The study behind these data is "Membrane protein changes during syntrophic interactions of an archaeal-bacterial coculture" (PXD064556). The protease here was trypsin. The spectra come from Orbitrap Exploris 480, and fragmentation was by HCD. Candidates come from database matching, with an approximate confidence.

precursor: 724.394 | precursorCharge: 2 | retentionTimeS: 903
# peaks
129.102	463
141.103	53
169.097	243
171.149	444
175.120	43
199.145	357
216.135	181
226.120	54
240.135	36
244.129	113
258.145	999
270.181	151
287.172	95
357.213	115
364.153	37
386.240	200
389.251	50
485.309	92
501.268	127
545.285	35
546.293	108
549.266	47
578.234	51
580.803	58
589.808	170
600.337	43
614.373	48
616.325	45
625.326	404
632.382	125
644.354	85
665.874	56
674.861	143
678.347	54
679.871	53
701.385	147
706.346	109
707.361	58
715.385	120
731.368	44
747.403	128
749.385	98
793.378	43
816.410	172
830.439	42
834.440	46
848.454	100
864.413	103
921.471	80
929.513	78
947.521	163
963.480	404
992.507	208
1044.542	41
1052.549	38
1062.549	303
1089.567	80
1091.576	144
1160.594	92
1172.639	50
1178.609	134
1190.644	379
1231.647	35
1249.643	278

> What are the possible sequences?
VVASKFDTVDKPAA
Confidence: secure, 99%

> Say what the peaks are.
y3 at 258.145; y4 at 386.240; y5 at 501.268; y6 at 600.337; y7 at 701.385; y8 at 816.410; y9 at 963.480; y10 at 1091.576; y10^2 at 546.293; y11 at 1178.609; y11^2 at 589.808; y12 at 1249.643; y12^2 at 625.326; y13^2 at 674.861; b2 at 199.145; b3 at 270.181; b4 at 357.213; b5 at 485.309; b6 at 632.382; b7 at 747.403; b8 at 848.454; b9 at 947.521; b10 at 1062.549; b11 at 1190.644; b12^2 at 644.354; b13^2 at 679.871; y3-18 at 240.135; y11-18 at 1160.594; y11-18^2 at 580.803; y12-18^2 at 616.325; b6-18 at 614.373; b8-18 at 830.439; b9-18 at 929.513; b10-18 at 1044.542; b11-18 at 1172.639; a2 at 171.149; precursor-18^2 at 715.385; int. PA-28 at 141.103; int. PA at 169.097; int. SK at 216.135; int. DK at 244.129; int. ASK at 287.172; int. FDT at 364.153